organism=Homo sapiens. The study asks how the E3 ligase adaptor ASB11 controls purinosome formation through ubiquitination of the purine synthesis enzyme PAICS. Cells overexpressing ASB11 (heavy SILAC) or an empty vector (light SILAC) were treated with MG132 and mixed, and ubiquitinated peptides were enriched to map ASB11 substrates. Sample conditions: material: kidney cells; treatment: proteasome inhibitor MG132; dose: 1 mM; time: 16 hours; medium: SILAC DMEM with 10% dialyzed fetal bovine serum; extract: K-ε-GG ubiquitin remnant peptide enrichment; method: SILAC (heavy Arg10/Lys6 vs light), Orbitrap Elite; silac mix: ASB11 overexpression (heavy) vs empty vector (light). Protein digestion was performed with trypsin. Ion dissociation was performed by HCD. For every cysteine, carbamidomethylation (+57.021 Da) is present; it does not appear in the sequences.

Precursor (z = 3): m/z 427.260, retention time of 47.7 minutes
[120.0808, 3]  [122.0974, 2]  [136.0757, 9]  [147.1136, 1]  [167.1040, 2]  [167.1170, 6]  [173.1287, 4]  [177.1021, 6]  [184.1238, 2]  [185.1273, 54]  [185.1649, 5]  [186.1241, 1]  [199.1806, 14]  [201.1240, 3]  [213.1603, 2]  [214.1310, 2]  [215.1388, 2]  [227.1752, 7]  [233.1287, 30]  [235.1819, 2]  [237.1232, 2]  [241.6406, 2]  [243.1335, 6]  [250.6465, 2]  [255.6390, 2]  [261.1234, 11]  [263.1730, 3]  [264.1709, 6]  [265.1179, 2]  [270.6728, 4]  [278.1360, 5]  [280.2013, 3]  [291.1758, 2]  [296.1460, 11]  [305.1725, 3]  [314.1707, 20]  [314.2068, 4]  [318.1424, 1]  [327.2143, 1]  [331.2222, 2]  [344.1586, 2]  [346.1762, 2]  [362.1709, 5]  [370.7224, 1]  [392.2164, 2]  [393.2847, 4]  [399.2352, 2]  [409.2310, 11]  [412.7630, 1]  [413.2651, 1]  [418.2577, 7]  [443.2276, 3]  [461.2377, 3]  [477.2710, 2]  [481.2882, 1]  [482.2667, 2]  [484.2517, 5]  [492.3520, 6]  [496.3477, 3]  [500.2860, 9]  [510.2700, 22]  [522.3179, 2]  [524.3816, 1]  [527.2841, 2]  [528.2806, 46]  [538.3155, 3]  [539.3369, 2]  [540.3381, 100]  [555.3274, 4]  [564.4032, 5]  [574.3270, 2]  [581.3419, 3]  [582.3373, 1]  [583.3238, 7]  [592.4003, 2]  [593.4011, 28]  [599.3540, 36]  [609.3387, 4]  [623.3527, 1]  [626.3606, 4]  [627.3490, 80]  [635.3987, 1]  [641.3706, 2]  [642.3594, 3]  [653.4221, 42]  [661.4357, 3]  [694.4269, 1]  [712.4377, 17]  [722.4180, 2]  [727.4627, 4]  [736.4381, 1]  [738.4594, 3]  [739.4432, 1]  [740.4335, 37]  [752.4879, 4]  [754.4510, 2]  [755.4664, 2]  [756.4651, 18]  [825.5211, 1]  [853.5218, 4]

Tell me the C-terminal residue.
It is arginine (R).

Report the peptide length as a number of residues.
Number of residues: 10.

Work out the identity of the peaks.
185.1273 y1 +R(+10)
314.1707 y2 +E
214.1310 y3^2 +I
540.3381 y4 +L
270.6728 y4^2
653.4221 y5 +I
327.2143 y5^2
752.4879 y6 +V
264.1709 b2 +R(+10)P
528.2806 b4 +YT
627.3490 b5 +V
740.4335 b6 +I
370.7224 b6^2
853.5218 b7 +L
167.1170 y1-H2O
500.2860 y8-NH3^2
510.2700 b4-H2O
255.6390 b4-H2O^2
609.3387 b5-H2O
305.1725 b5-H2O^2
722.4180 b6-H2O
418.2577 b7-H2O^2
399.2352 a3
599.3540 a5
712.4377 a6
825.5211 a7
173.1287 TV-CO internal
185.1649 VI-CO internal
199.1806 IL-CO internal
201.1240 TV internal
213.1603 VI internal
215.1388 IE-CO internal
227.1752 IL internal
233.1287 PY-CO internal
237.1232 YT-CO internal
243.1335 IE internal
261.1234 PY internal
265.1179 YT internal
314.2068 TVI internal
344.1586 PYT-H2O internal
362.1709 PYT internal
461.2377 PYTV internal
477.2710 YTVI internal
574.3270 PYTVI internal
136.0757 Imm-Y

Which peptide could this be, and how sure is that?
R(+10)PYTVILIER(+10), 99%

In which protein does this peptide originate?
Ribosome maturation protein SBDS (SBDS, Q9Y3A5), residues 126 to 135.

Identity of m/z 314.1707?
m/z 314.1707 is y2: the last 2 residues (ER), charge 1+.

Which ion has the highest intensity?
It is y4 at m/z 540.3381: the last 4 residues (LIER), charge 1+.

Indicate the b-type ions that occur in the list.
b2, b4, b5, b6 and b7.